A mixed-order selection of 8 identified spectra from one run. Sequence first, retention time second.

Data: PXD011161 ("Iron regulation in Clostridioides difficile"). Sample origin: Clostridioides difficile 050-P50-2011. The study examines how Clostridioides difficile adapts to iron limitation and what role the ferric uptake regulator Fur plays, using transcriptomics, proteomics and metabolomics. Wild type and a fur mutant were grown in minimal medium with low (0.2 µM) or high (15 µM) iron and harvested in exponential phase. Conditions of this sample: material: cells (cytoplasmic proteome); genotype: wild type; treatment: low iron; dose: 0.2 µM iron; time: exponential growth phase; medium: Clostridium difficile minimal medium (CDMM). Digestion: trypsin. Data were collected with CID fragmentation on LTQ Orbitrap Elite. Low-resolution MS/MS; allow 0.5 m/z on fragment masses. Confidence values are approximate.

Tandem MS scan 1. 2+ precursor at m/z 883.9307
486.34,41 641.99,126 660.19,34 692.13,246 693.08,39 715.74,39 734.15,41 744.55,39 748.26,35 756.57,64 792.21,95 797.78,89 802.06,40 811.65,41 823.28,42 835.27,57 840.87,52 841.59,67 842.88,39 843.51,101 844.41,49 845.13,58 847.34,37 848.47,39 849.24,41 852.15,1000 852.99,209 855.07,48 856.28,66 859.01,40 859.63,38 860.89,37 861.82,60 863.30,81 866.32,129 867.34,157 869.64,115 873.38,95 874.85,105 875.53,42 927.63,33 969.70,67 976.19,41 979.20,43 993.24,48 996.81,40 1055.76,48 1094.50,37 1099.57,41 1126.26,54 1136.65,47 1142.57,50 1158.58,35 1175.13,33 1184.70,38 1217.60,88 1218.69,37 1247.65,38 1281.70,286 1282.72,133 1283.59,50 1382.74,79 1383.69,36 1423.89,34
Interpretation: ALAETPEEKEFLM[Oxidation]DK (confidence 99%)
Peak labels: 1281.70 [y10], 692.13 [y11++], 1282.72 [y10 iso1], 874.85 [prec-H2O++], 792.21 [y13++], 1382.74 [y11], 969.70 [b9], 841.59 [b8], 1055.76 [y8], 486.34 [b5], 1184.70 [y9], 1383.69 [y11 iso1]
Elution time: 50.2 minutes

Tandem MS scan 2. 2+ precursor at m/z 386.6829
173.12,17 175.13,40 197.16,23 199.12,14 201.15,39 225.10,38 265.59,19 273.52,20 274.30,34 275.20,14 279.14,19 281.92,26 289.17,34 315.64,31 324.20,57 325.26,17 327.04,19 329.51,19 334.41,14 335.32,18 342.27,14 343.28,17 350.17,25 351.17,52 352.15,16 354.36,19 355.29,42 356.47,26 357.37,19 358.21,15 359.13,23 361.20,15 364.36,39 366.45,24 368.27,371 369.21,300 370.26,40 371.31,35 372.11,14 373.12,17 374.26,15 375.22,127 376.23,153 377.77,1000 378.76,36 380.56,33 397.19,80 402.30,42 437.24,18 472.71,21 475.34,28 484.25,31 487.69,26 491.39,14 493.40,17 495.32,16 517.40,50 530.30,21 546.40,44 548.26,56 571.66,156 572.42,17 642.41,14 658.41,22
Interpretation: [Gln->pyro-Glu]-QLGDSNR (confidence 98%)
Peak labels: 377.77 [prec-H2O++], 376.23 [y3], 397.19 [b4], 548.26 [y5], 175.13 [y1], 225.10 [b2], 289.17 [y2], 484.25 [b5], 197.16 [a2], 530.30 [y5-H2O]
Elution time: 23.8 minutes

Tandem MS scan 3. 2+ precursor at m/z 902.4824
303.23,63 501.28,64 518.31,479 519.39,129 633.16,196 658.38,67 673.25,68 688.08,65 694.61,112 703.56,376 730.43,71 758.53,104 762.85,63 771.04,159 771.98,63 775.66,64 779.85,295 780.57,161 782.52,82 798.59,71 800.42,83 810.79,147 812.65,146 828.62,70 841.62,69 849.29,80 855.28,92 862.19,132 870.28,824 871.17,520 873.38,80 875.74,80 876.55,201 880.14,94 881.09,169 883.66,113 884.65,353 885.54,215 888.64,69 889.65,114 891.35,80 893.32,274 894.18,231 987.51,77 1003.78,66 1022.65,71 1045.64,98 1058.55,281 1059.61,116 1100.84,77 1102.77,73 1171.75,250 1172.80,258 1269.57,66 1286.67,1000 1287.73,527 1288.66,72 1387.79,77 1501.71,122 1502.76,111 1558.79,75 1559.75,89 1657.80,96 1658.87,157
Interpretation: AIVDINREFLDTNGVK (confidence 99%)
Peak labels: 1286.67 [b11], 1287.73 [b11 iso1], 518.31 [y5], 703.56 [y12++], 779.85 [b14++], 1058.55 [b9], 1171.75 [b10], 633.16 [y6], 519.39 [y5 iso1], 1501.71 [b13], 1059.61 [b9 iso1], 694.61 [b12++ or y12-H2O++], 1657.80 [b15], 1559.75 [b14 iso1], 782.52 [b7], 1558.79 [b14], 1022.65 [y9], 1269.57 [b11-NH3], 501.28 [y5-NH3], 303.23 [y3]
Elution time: 61.2 minutes

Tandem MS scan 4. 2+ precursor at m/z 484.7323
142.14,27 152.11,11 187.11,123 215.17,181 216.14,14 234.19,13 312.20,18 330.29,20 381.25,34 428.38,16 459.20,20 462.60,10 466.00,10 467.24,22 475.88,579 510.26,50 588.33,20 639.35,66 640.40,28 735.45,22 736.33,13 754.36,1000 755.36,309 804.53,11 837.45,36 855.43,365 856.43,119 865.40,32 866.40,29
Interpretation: ITDEEFSK (confidence 99%)
Peak labels: 754.36 [y6], 475.88 [prec-H2O++], 855.43 [y7], 755.36 [y6 iso1], 215.17 [b2], 187.11 [a2], 856.43 [y7 iso1], 639.35 [y5], 510.26 [y4], 837.45 [y7-H2O], 381.25 [y3], 640.40 [y5 iso1], 735.45 [b6], 459.20 [b4], 588.33 [b5], 312.20 [b3-H2O], 234.19 [y2]
Elution time: 28.7 minutes

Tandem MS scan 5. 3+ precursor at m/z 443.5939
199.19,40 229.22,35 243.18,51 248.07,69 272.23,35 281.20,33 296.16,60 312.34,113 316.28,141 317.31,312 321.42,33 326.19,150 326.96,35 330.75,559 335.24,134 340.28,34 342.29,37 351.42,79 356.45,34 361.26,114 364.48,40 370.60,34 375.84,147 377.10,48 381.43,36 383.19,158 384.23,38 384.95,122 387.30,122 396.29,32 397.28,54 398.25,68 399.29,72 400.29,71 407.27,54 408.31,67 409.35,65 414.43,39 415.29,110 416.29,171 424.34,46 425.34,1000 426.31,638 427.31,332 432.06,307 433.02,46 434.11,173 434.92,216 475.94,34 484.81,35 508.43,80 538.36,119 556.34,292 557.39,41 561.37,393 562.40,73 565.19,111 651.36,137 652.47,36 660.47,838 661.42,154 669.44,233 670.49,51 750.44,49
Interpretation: EALELIVEAITK (confidence 99%)
Peak labels: 660.47 [y6], 330.75 [y6++], 561.37 [y5], 556.34 [b5], 669.44 [b6], 434.92 [y8-H2O++], 661.42 [y6 iso1], 326.19 [b6-H2O++], 375.84 [b7-H2O++], 651.36 [b6-H2O], 335.24 [b6++], 387.30 [y7++], 384.95 [b7++], 538.36 [b5-H2O], 361.26 [y3], 565.19 [y10++], 415.29 [y4-NH3 or a4], 508.43 [y9++], 562.40 [y5 iso1], 296.16 [b3-H2O], 670.49 [b6 iso1], 750.44 [b7-H2O], 557.39 [b5 iso1], 652.47 [b6-H2O iso1], 484.81 [b9++]
Elution time: 76.7 minutes

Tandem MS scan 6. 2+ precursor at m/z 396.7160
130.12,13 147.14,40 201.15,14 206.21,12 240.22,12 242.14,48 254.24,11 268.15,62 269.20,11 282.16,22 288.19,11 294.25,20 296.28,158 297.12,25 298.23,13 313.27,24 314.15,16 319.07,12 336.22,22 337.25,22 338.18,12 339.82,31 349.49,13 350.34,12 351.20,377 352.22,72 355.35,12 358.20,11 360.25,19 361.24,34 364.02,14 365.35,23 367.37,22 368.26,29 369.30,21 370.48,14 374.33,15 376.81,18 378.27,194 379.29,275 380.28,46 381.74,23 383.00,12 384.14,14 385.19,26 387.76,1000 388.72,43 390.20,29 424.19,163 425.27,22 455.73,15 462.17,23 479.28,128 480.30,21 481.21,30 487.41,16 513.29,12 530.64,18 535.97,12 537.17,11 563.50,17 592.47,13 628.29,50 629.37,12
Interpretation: EAIQGFK (confidence 95%)
Peak labels: 387.76 [prec-H2O++], 351.20 [y3], 424.19 [b4-H2O], 296.28 [b3-H2O], 479.28 [y4], 352.22 [y3 iso1], 628.29 [b6-H2O], 147.14 [y1], 481.21 [b5-H2O], 462.17 [y4-NH3], 480.30 [y4 iso1], 294.25 [y2]
Elution time: 30.1 minutes

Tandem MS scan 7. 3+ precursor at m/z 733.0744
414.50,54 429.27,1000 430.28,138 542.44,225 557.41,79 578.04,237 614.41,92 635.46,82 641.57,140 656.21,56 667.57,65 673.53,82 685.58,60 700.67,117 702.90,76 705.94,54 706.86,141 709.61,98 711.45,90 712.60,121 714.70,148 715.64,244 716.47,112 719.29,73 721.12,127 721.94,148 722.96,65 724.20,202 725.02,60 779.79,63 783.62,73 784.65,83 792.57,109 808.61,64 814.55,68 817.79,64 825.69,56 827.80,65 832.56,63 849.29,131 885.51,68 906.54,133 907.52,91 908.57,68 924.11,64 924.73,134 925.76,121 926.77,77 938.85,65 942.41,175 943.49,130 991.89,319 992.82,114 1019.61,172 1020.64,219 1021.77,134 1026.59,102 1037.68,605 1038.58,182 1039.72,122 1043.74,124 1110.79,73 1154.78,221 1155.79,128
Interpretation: SKVDALQTSLPDDAAKPTVLK (confidence 99%)
Peak labels: 991.89 [y19++], 578.04 [y11++], 1154.78 [y11], 942.41 [y18++ or y9], 849.29 [y16++], 1155.79 [y11 iso1], 1043.74 [b10], 712.60 [b14-H2O++], 792.57 [y15++], 614.41 [b6], 557.41 [y5], 783.62 [y15-H2O++], 827.80 [y8], 667.57 [y6-H2O], 685.58 [y6], 414.50 [y8++]
Elution time: 49.4 minutes

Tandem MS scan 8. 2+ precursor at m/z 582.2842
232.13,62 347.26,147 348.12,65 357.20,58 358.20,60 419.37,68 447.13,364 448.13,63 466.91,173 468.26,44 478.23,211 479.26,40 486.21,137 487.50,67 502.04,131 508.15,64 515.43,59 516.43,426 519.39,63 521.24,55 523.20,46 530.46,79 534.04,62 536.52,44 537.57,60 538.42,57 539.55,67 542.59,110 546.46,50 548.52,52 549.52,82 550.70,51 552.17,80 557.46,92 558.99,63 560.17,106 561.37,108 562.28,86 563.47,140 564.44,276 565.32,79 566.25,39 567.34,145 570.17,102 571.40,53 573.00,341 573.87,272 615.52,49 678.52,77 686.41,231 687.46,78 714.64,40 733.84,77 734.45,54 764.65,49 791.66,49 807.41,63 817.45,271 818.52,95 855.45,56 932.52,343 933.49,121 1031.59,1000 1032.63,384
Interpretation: KVEEVTMDVN (confidence 99%)
Peak labels: 1031.59 [b9], 516.43 [b9++], 1032.63 [b9 iso1], 932.52 [b8], 573.00 [prec-H2O++], 817.45 [b7], 686.41 [b6], 478.23 [y4], 466.91 [b8++], 347.26 [y3], 567.34 [b5-H2O], 486.21 [b4], 933.49 [b8 iso1], 818.52 [b7 iso1], 687.46 [b6 iso1], 807.41 [y7], 232.13 [y2], 357.20 [b3], 468.26 [b4-H2O], 479.26 [y4 iso1]
Elution time: 36.1 minutes